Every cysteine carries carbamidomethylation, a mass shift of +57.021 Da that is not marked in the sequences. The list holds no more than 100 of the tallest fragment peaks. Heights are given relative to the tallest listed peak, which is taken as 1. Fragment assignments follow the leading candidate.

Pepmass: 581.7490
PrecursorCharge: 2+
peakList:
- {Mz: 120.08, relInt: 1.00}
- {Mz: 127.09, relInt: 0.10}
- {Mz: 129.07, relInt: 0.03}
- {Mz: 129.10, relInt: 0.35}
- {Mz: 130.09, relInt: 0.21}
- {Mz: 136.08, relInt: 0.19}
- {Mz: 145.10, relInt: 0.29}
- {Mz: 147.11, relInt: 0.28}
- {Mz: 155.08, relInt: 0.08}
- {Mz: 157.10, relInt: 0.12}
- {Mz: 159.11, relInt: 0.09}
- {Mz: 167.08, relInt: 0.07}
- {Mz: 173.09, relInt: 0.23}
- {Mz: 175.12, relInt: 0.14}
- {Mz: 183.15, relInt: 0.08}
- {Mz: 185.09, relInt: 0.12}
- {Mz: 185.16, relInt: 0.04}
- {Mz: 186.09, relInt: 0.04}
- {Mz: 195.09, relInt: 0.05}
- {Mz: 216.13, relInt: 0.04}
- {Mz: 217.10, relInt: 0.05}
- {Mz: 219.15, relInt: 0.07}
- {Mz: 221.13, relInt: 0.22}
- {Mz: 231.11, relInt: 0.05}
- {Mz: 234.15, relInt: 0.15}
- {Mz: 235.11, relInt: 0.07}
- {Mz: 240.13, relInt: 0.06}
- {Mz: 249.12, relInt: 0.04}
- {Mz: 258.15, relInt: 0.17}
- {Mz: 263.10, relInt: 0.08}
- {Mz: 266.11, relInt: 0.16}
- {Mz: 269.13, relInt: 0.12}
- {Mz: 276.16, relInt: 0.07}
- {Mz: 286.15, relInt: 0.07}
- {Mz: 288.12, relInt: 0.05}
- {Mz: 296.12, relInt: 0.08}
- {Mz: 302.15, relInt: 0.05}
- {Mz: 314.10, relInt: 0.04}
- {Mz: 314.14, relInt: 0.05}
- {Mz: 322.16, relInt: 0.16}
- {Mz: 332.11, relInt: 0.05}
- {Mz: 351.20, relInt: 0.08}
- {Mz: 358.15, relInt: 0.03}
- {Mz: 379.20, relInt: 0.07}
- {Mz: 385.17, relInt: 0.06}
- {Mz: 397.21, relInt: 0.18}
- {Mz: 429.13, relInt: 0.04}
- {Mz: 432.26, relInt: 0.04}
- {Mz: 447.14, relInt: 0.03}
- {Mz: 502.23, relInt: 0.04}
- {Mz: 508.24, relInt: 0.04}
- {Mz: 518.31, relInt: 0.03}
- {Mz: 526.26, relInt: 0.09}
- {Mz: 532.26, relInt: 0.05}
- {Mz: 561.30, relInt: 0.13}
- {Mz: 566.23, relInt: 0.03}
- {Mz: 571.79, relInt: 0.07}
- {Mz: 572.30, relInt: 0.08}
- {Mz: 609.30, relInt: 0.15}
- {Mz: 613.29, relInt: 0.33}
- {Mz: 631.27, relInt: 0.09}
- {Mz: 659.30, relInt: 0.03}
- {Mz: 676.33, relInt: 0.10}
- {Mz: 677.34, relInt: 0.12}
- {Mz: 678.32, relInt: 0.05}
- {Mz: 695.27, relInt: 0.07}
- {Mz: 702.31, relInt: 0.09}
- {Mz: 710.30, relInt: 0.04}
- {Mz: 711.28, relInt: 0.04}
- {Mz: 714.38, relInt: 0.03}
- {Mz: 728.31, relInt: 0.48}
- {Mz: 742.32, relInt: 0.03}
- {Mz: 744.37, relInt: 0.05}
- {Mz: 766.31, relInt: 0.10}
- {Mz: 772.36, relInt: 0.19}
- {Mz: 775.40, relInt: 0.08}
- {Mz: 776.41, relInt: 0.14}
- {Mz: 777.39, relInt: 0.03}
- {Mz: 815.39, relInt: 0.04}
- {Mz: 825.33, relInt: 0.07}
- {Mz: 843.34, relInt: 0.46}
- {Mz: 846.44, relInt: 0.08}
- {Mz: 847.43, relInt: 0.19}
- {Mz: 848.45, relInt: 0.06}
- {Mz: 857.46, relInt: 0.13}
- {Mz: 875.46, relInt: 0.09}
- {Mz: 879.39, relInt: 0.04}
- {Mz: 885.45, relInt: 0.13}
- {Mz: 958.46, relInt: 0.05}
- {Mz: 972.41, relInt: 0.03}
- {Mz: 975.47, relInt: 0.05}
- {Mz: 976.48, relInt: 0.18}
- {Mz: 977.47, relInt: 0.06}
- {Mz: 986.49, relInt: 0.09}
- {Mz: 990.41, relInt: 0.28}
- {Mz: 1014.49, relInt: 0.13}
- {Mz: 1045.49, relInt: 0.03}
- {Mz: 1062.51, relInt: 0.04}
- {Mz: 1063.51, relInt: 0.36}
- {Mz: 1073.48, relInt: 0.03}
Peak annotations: 147.11 y1, 234.15 y2, 397.21 y3, 526.26 y4, 613.29 y5, 728.31 y6, 843.34 y7, 990.41 y8, 173.09 b2, 129.10 y1-H2O, 130.09 y1-NH3, 216.13 y2-H2O, 379.20 y3-H2O, 508.24 y4-H2O, 710.30 y6-H2O, 711.28 y6-NH3, 825.33 y7-H2O, 972.41 y8-H2O, 155.08 b2-H2O, 302.15 b3-H2O, 145.10 a2, 221.13 int(TF-CO), 231.11 int(TF-H2O), 235.11 int(FD-CO), 249.12 int(TF), 263.10 int(FD), 314.10 int(N(+0.98)SE-H2O), 332.11 int(N(+0.98)SE), 447.14 int(DN(+0.98)SE), 120.08 immonium F, 136.08 immonium Y
ID: ATFDN(+0.98)SEYSK
Reliability: 99%
Modifications: deamidation on N5 | Elemental formula: C50H71N11O21 | Error: +0.7 ppm | Precursor neutral mass: 1161.483 Da

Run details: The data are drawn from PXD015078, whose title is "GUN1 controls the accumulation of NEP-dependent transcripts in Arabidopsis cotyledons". Sampled organism(s): Arabidopsis thaliana. Recorded for this sample: strain: Col-0; genotype: wild type; material: seedlings (cotyledons); treatment: none (no lincomycin); time: 6 days after sowing; extract: soluble protein fraction. enzyme=trypsin. Run on Q Exactive.